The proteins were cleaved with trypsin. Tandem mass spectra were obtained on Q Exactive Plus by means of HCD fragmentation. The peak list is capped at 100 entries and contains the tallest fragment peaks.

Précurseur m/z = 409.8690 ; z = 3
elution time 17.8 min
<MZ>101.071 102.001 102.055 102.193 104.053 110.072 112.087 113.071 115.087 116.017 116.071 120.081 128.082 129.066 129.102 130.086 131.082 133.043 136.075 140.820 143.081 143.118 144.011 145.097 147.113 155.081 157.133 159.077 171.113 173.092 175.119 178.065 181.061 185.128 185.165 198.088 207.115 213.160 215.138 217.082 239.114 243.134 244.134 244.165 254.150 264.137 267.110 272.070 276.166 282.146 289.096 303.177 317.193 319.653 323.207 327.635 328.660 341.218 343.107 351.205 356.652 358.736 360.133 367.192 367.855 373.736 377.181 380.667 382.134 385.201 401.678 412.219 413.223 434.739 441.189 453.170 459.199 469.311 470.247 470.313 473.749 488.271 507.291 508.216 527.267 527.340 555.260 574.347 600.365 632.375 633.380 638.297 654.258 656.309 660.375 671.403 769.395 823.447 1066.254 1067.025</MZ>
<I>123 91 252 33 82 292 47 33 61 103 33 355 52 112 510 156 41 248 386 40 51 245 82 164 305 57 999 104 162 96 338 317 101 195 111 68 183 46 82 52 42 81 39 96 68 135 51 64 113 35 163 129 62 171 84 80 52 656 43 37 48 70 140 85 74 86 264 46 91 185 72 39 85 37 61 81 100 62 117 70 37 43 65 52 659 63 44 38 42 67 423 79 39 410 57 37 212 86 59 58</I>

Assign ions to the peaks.
* 175.119 = y1 +R
* 276.166 = y2 +T
* 413.223 = y3 +H
* 207.115 = y3++
* 470.247 = y4 +G
* 527.267 = y5 +G
* 264.137 = y5++
* 656.309 = y6 +E
* 328.660 = y6++
* 769.395 = y7 +L
* 385.201 = y7++
* 434.739 = y8++ +V
* 289.096 = b2 +C(+57.02)Q
* 360.133 = b3 +A
* 459.199 = b4 +V
* 638.297 = y6-H2O
* 319.653 = y6-H2O++
* 272.070 = b2-NH3
* 343.107 = b3-NH3
* 441.189 = b4-H2O
* 555.260 = b5-NH3
* 133.043 = a1
* 101.071 = immonium Q
* 102.055 = immonium E
* 110.072 = immonium H
* 112.087 = immonium R-NH3

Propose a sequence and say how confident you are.
C(+57.02)QAVLEGGHTR
Estimated probability: 99%